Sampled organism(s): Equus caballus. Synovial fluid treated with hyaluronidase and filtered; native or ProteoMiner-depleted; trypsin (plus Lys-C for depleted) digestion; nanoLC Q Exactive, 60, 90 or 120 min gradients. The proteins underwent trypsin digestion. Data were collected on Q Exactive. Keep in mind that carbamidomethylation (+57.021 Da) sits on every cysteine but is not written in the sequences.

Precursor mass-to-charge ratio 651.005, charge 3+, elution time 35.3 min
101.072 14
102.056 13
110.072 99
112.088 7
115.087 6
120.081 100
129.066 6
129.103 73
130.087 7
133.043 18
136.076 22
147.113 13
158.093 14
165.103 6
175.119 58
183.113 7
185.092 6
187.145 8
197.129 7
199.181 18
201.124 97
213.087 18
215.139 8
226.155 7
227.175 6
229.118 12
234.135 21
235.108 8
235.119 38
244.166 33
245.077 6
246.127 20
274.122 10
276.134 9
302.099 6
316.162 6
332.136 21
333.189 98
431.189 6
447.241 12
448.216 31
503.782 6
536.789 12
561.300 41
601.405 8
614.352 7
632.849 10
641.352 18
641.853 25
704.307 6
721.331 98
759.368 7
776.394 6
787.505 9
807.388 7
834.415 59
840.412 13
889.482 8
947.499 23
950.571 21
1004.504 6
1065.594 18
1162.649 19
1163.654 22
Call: N(deam)LKKEDFQLLCLDGTR, high
Molecular formula: C84H139N23O28S; Matched intensity: 55%; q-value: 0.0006; Protein: Transferrin (TF, F6PKE1)
Assignments: {"175.119": "y(1)", "333.189": "y(3)", "448.216": "y(4)", "561.300": "y(5)", "721.331": "y(6)", "834.415": "y(7)", "947.499": "y(8)", "229.118": "b(2)", "614.352": "b(5)", "1004.504": "b(8)", "158.093": "y(1)-NH3", "316.162": "y(3)-NH3", "431.189": "y(4)-NH3", "704.307": "y(6)-NH3", "201.124": "a(2)", "199.181": "int(LL-CO)", "227.175": "int(LL)", "245.077": "int(ED)", "246.127": "int(LC-CO)", "274.122": "int(LC)", "276.134": "int(FQ)", "101.072": "Q immonium", "102.056": "E immonium", "112.088": "R-NH3 immonium", "120.081": "F immonium", "133.043": "C(cam) immonium"}